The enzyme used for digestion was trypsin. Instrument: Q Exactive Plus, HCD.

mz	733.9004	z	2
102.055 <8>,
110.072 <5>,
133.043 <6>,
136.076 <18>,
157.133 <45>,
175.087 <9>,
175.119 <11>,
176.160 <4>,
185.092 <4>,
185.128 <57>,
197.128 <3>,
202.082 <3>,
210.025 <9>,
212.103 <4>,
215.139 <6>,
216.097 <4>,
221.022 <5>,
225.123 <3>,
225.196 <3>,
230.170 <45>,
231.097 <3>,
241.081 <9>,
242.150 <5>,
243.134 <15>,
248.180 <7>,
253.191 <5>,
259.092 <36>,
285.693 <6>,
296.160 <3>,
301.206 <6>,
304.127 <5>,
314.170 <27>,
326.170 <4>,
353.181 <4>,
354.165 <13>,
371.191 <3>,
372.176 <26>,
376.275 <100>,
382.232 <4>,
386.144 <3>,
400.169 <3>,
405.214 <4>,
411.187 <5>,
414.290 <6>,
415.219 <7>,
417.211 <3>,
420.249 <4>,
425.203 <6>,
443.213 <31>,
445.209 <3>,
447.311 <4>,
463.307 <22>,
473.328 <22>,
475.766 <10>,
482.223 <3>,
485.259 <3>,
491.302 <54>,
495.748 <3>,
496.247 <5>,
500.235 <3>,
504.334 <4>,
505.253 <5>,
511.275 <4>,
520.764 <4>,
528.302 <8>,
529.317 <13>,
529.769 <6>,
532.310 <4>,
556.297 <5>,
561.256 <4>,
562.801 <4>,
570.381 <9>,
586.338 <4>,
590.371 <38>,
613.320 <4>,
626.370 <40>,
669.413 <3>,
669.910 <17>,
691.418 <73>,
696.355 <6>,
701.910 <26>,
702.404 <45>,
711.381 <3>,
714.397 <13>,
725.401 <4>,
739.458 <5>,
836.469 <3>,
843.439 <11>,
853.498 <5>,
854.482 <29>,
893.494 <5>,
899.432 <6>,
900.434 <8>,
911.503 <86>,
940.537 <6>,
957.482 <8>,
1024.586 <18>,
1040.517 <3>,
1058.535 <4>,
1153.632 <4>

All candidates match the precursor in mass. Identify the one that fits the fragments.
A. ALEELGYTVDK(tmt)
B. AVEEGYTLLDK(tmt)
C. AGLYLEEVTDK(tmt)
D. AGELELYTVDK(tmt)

ALEELGYTVDK(tmt), labeled A. The counts of b and y ions that match are 13 for A, 2 for B, 6 for C and 8 for D.

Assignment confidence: 0.99
Fragment matches:
immonium E: 102.055
immonium Y: 136.076
a2: 157.133
b2: 185.128
int(LE-CO): 215.139
int(LE-H2O): 225.123
intact tag: 230.170
int(EE-CO): 231.097
int(EE-H2O): 241.081
int(LE): 243.134
int(EE): 259.092
b3-H2O: 296.160
b3: 314.170
int(LEE-H2O): 354.165
int(LEE): 372.176
y1: 376.275
a4: 415.219
b4-H2O: 425.203
b4: 443.213
int(LEEL): 485.259
y2: 491.302
a5: 528.302
b5: 556.297
y3: 590.371
b6: 613.320
y4: 691.418
y5-H2O: 836.469
y5: 854.482
y6-H2O: 893.494
y6: 911.503
y7: 1024.586
y8: 1153.632